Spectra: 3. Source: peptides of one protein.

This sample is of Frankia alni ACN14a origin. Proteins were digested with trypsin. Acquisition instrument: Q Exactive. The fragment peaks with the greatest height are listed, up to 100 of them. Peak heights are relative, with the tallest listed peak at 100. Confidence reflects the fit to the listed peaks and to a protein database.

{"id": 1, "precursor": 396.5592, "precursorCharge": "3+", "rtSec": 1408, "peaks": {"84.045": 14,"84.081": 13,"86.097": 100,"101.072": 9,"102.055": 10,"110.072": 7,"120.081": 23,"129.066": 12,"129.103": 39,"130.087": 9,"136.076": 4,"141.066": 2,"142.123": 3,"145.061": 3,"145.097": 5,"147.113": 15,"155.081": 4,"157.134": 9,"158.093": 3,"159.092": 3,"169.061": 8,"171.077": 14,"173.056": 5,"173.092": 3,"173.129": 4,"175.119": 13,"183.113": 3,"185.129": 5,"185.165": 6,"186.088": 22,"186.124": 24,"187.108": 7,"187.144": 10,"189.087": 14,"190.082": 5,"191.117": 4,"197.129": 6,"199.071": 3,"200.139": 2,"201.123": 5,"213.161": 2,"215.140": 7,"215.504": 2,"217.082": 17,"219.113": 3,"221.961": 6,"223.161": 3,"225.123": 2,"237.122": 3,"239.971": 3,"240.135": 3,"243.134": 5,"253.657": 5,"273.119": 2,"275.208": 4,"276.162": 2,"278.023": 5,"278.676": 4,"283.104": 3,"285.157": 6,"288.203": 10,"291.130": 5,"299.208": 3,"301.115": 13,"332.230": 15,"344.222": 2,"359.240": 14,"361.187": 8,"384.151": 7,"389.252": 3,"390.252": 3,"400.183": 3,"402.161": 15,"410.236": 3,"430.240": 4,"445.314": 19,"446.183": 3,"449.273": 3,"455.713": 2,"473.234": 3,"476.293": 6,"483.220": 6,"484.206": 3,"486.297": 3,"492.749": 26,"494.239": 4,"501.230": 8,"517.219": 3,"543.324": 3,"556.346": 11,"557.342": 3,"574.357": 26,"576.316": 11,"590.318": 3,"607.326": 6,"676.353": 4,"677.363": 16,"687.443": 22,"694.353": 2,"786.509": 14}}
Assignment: TDGQVIELGKK
Estimated confidence: 0.99
Close rivals: nothing close
Peak assignments:
m/z 84.05: immonium E-H2O
m/z 84.08: immonium K-NH3
m/z 86.10: immonium L/I
m/z 101.07: immonium Q
m/z 102.06: immonium E
m/z 129.10: y1-H2O
m/z 130.09: y1-NH3
m/z 147.11: y1
m/z 189.09: a2
m/z 199.07: b2-H2O
m/z 217.08: b2
m/z 223.16: y4 2+
m/z 275.21: y2
m/z 278.68: y5-H2O 2+
m/z 285.16: GQV internal
m/z 299.21: LGK internal
m/z 301.12: DGQ internal
m/z 332.23: y3
m/z 344.22: y6 2+
m/z 384.15: b4-H2O
m/z 400.18: DGQV internal
m/z 402.16: b4
m/z 445.31: y4
m/z 449.27: y8-NH3 2+
m/z 473.23: a5
m/z 483.22: b5-H2O
m/z 484.21: b5-NH3
m/z 486.30: y9 2+
m/z 501.23: b5
m/z 556.35: y5-H2O
m/z 574.36: y5
m/z 687.44: y6
m/z 786.51: y7

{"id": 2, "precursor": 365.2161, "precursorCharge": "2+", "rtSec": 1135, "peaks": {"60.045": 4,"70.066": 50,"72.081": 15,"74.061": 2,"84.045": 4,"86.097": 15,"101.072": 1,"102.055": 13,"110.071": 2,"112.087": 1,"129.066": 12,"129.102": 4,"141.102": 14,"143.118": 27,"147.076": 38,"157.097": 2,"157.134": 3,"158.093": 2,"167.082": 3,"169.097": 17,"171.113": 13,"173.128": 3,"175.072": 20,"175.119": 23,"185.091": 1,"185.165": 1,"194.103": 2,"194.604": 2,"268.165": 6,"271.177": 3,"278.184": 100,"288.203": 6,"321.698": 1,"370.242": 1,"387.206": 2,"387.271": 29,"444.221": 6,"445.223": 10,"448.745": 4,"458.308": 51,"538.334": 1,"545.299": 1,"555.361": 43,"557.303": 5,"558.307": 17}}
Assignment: SSPAVLR
Estimated confidence: 0.99
Close rivals: nothing close
Peak assignments:
m/z 60.05: a1
m/z 70.07: immonium P
m/z 72.08: immonium V
m/z 86.10: immonium L/I
m/z 112.09: immonium R-NH3
m/z 141.10: PA-CO internal
m/z 143.12: AV-CO internal
m/z 147.08: a2
m/z 157.10: SP-CO internal
m/z 158.09: y1-NH3
m/z 167.08: SP-H2O internal
m/z 169.10: PA internal
m/z 171.11: AV internal
m/z 175.07: b2
m/z 175.12: y1
m/z 185.09: SP internal
m/z 268.17: PAV internal
m/z 271.18: y2-NH3
m/z 278.18: y5 2+
m/z 288.20: y2
m/z 321.70: y6 2+
m/z 370.24: y3-NH3
m/z 387.27: y3
m/z 458.31: y4
m/z 538.33: y5-NH3
m/z 555.36: y5

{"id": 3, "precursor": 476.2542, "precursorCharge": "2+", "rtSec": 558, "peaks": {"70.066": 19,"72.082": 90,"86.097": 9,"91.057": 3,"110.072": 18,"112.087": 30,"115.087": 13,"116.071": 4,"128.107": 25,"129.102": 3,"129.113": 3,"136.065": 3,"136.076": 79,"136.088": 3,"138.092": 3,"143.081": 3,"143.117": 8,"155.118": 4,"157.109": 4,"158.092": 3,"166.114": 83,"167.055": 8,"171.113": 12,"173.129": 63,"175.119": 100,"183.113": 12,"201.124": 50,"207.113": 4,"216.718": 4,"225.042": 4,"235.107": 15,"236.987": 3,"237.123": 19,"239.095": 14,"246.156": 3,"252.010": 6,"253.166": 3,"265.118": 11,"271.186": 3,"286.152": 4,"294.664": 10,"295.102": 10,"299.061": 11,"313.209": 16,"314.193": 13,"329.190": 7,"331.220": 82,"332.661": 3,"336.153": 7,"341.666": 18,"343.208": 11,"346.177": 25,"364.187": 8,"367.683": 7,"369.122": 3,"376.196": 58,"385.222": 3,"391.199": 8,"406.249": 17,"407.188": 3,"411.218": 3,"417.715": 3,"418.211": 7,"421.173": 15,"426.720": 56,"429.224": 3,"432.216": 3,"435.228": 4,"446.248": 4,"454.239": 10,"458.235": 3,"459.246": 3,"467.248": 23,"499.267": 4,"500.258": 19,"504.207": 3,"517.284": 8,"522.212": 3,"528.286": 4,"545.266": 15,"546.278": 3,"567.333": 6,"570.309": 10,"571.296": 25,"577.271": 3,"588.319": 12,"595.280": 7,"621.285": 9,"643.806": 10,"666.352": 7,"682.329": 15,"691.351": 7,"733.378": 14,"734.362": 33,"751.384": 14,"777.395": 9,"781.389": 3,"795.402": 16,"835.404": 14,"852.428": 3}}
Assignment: VTYAADRR
Estimated confidence: 0.99
Close rivals: nothing close
Peak assignments:
m/z 72.08: immonium V
m/z 112.09: immonium R-NH3
m/z 115.09: AA-CO internal
m/z 129.11: immonium R
m/z 136.08: immonium Y
m/z 143.08: AA internal
m/z 157.11: y1-H2O
m/z 158.09: y1-NH3
m/z 173.13: a2
m/z 175.12: y1
m/z 183.11: b2-H2O
m/z 201.12: b2
m/z 207.11: YA-CO internal
m/z 235.11: YA internal
m/z 237.12: TY-CO internal
m/z 265.12: TY internal
m/z 286.15: y5-NH3 2+
m/z 294.66: y5 2+
m/z 313.21: y2-H2O
m/z 314.19: y2-NH3
m/z 331.22: y2
m/z 336.15: TYA internal
m/z 346.18: b3-H2O
m/z 364.19: b3
m/z 367.68: y6-NH3 2+
m/z 376.20: y6 2+
m/z 417.72: y7-H2O 2+
m/z 418.21: y7-NH3 2+
m/z 421.17: YAAD internal
m/z 426.72: y7 2+
m/z 429.22: y3-NH3
m/z 435.23: b4
m/z 446.25: y3
m/z 467.25: p-H2O 2+
m/z 499.27: y4-H2O
m/z 500.26: y4-NH3
m/z 517.28: y4
m/z 570.31: y5-H2O
m/z 571.30: y5-NH3
m/z 588.32: y5
m/z 621.29: b6
m/z 733.38: y6-H2O
m/z 734.36: y6-NH3
m/z 751.38: y6
m/z 777.40: b7
m/z 835.40: y7-NH3
m/z 852.43: y7

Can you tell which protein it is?
Secreted protein (FRAAL1879, Q0RPK2).

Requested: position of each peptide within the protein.
SSPAVLR (64-70), TDGQVIELGKK (197-207), VTYAADRR (227-234).

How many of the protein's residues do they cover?
The peptides include 26 of the 234 residues of the protein (11%).